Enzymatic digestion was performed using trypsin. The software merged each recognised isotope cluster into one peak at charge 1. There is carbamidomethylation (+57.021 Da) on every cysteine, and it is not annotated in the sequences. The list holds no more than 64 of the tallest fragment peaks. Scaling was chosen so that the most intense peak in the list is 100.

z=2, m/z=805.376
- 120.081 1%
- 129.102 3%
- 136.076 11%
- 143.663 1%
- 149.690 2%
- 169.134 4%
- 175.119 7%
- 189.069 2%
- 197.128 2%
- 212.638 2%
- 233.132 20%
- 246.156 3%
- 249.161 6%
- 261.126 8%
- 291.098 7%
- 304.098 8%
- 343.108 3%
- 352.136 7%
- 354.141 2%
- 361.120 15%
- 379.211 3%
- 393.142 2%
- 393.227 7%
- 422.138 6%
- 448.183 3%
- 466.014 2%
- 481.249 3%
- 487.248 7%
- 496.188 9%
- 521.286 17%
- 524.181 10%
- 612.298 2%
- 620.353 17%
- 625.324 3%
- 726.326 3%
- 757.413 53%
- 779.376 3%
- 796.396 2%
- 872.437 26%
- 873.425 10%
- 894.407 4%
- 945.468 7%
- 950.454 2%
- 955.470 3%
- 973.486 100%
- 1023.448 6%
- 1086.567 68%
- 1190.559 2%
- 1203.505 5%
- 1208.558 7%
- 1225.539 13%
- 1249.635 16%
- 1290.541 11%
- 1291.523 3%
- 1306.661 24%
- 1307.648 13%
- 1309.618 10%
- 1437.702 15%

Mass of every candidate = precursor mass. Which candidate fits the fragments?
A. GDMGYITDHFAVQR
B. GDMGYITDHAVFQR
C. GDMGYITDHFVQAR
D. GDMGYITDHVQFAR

The answer is D.

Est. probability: 0.99
Labelled peaks:
175.119 → y1 +R
246.156 → y2 +A
393.227 → y3 +F
521.286 → y4 +Q
620.353 → y5 +V
757.413 → y6 +H
872.437 → y7 +D
973.486 → y8 +T
487.248 → y8^2
1086.567 → y9 +I
1249.635 → y10 +Y
625.324 → y10^2
1306.661 → y11 +G
1437.702 → y12 +M
304.098 → b3 +GDM
361.120 → b4 +G
524.181 → b5 +Y
955.470 → y8-H2O
343.108 → b4-H2O
496.188 → a5
189.069 → int(MG)
352.136 → int(MGY)
354.141 → int(TDH)
120.081 → imm(F)
136.076 → imm(Y)